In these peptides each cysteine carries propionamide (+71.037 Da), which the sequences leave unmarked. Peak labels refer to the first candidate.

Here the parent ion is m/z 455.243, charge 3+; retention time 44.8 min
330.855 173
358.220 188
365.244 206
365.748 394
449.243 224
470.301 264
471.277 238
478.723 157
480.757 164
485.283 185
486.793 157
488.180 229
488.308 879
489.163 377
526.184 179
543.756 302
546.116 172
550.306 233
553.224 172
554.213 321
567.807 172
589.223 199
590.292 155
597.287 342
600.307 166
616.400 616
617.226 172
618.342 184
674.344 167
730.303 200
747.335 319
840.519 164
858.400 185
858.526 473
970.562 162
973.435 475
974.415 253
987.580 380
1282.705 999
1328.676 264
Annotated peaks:
* 365.244 = y6^2
* 449.243 = prec-H2O^3
* 470.301 = y4-H2O
* 471.277 = y4-NH3
* 485.283 = y8-H2O^2
* 488.180 = b4-H2O
* 488.308 = y4
* 489.163 = b4-NH3
* 543.756 = b9-H2O^2
* 567.807 = y9^2
* 600.307 = b10-H2O^2
* 616.400 = y5
* 617.226 = b5-H2O
* 618.342 = y10^2
* 730.303 = b6-H2O
* 840.519 = y7-H2O
* 858.400 = b7-H2O
* 858.526 = y7
* 970.562 = y8-NH3
* 973.435 = b8-H2O
* 974.415 = b8-NH3
* 987.580 = y8
Proposed sequence: QTM[Oxidation]EELKDLLK
Probability: 99%
Also possible: n/a
Modifications: oxidation on M3
Elemental formula: C58H102N14O21S
Calculated mass: 1362.7065 Da
Share of listed intensity explained: 58%
Order not fixed by the main ion series: D8-K11

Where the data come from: Source species: Homo sapiens. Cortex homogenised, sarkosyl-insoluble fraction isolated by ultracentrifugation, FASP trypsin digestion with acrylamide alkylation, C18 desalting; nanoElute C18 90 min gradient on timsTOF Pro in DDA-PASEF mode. Sample conditions: material: cerebral cortex; clinical group: chronic traumatic encephalopathy; extract: sarkosyl-insoluble fraction. Digest: trypsin. These spectra were measured on timsTOF Pro.